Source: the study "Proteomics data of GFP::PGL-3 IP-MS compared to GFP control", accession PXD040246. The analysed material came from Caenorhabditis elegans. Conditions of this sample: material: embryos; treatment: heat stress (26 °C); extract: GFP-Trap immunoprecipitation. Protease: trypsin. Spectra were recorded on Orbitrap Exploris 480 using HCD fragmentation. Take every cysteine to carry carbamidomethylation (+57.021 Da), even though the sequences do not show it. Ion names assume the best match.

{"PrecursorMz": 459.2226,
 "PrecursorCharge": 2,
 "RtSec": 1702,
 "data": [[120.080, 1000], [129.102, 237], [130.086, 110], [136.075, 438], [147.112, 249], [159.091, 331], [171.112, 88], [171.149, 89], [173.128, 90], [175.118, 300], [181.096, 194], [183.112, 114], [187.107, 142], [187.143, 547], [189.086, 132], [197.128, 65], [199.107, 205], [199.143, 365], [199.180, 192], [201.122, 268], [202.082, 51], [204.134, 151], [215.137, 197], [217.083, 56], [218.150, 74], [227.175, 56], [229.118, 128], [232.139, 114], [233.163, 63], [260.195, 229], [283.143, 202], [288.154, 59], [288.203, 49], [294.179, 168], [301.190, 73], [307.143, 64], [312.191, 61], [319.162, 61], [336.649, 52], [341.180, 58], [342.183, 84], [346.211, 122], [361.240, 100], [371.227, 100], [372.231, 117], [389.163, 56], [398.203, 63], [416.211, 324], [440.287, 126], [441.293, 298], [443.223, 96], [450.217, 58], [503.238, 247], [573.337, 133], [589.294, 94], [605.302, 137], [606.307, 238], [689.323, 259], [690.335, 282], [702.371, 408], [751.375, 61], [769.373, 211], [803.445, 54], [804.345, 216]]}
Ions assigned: 147.112 -> y1, 204.134 -> y2, 319.162 -> y3, 416.211 -> y4, 503.238 -> y5, 689.323 -> y6, 804.345 -> y7, 229.118 -> b2, 129.102 -> y1-H2O, 130.086 -> y1-NH3, 187.107 -> y2-NH3, 398.203 -> y4-H2O, 336.649 -> y6-NH3++, 201.122 -> a2, 450.217 -> p-H2O++, 159.091 -> W immonium
Call: LDWSPDGK [0.99]
Formula: C41H60N10O14
Calculated mass: 916.4290 Da
Share of listed intensity explained: 26%
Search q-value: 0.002
Protein's organism: Caenorhabditis elegans
Observed mass: 916.431 Da
Residues the ladder does not order: none